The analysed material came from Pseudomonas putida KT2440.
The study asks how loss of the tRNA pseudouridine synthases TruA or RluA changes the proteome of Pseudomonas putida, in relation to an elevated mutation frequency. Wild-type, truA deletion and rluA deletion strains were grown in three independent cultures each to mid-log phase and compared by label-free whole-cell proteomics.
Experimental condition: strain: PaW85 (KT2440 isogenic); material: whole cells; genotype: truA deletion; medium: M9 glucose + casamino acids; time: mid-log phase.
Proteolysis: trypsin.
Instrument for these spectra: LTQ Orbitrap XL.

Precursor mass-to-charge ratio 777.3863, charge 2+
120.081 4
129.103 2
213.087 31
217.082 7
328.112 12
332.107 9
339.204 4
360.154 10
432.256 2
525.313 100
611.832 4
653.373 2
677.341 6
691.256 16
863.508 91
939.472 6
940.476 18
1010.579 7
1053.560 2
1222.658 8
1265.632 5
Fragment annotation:
120.081,imm. F
213.087,int(DP)
217.082,b2
328.112,int(DPD)
332.107,b3
339.204,int(PLQ)
360.154,int(PDF)
432.256,y8^2+
525.313,y5
611.832,y11^2+
653.373,y6
691.256,b6
863.508,y8
1010.579,y9
1222.658,y11
Assignment: SEDPDFPLQPPVGR
Confidence: probable
PTMs: none; Chemical formula: C69H104N18O23; Error: +3.8 ppm; Share of listed intensity explained: 89%; Bonds covered: 6 of 13; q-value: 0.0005; Precursor neutral mass: 1552.758 Da; Residues the ladder does not order: S1-E2, P4-D5, P7-L8, P10-R14